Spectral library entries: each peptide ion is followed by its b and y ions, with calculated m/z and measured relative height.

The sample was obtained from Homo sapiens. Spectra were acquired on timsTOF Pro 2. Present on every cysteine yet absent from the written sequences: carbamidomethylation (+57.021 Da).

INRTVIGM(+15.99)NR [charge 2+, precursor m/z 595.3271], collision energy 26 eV
[289.1619, 41] (y2),[485.2831, 100] (b4),[493.2188, 27] (y4),[584.3515, 97] (b5),[606.3028, 38] (y5),[697.4355, 64] (b6),[705.3712, 46] (y6),[901.4924, 14] (b8),
[962.5200, 17] (y8),[1076.5630, 15] (y9)

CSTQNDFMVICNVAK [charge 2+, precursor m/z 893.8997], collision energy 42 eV
[477.1762, 72] (b4),[591.2919, 58] (y5),[704.3760, 37] (y6),[803.4444, 24] (y7),[934.4849, 100] (y8),[1196.5802, 34] (y10),[1310.6232, 48] (y11)

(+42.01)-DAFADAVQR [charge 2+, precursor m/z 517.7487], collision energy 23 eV
[303.1775, 76] (y2),[376.1503, 54] (b3),[659.3471, 78] (y6),[732.3199, 57] (b7),[806.4155, 100] (y7),[860.3785, 57] (b8)

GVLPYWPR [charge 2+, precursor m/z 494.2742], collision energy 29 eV
[270.1812, 24] (b3),[272.1717, 6] (y2),[458.2510, 23] (y3),[621.3143, 56] (y4),[718.3671, 100] (y5),[831.4512, 23] (y6)

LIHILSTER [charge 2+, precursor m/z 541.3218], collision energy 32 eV
[364.2343, 33] (b3),[477.3184, 33] (b4),[492.2412, 47] (y4),[590.4025, 29] (b5),[605.3253, 30] (y5),[718.4094, 100] (y6),[855.4683, 18] (y7),[907.5247, 9] (b8)

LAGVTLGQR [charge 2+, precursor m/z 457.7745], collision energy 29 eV
[341.2183, 27] (b4),[360.1990, 28] (y3),[473.2831, 9] (y4),[574.3307, 49] (y5),[673.3992, 30] (y6),[730.4206, 100] (y7),[801.4577, 63] (y8)

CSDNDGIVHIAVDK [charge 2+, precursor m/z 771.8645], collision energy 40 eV
[361.2082, 61] (y3),[363.0969, 66] (b3),[432.2453, 84] (y4),[545.3293, 86] (y5),[682.3882, 99] (y6),[762.2723, 98] (b7),[781.4567, 63] (y7),[894.5407, 57] (y8),
[951.5622, 100] (y9),[1066.5891, 18] (y10),[1295.6591, 68] (y12)